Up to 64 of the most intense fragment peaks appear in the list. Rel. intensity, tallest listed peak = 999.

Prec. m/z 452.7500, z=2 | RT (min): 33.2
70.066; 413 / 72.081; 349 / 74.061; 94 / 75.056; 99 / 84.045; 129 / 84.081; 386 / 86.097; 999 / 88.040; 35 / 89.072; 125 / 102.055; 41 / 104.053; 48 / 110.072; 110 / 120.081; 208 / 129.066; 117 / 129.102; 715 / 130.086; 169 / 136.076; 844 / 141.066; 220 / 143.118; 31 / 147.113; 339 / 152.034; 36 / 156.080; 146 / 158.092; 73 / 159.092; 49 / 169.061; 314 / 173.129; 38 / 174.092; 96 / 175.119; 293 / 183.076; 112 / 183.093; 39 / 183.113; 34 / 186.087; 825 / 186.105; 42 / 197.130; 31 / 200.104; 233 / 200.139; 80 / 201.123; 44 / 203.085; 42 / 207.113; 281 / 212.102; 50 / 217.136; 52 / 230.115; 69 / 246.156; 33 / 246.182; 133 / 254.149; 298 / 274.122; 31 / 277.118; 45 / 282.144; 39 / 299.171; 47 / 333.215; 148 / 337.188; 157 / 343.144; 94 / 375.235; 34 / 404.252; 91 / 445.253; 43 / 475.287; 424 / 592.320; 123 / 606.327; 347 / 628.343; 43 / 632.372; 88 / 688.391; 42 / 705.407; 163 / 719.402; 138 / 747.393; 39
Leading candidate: ANIMAASVK
Conf.: 99%
Modifications: none
Molecular formula: C38H69N11O12S
Calculated monoisotopic mass: 903.4848 Da
Precursor error: +0.7 ppm
Explained intensity: 52%
Protein: Uncharacterized protein (DPMN_097163, A0A9D4LA25)
Position in protein: 491-499
Protein's organism: Dreissena polymorpha
Precursor neutral mass: 903.485 Da
Residues whose order the peaks leave open: A1-N2
Fragment annotation:
- y1, 147.11
- y2, 246.18
- y3, 333.22
- y4, 404.25
- y5, 475.29
- y6, 606.33
- y7, 719.40
- b2, 186.09
- b3, 299.17
- y1-H2O, 129.10
- y1-NH3, 130.09
- b2-NH3, 169.06
- b3-NH3, 282.14
- a2, 158.09
- int(MA), 203.09
- int(AAS-H2O), 212.10
- int(AAS), 230.12
- int(MAA), 274.12
- imm V, 72.08
- imm K-NH3, 84.08
- imm L/I, 86.10
- imm M, 104.05

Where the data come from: The sample was obtained from Dreissena polymorpha. The peptides result from digestion with trypsin. What were the spectra measured on? Q Exactive.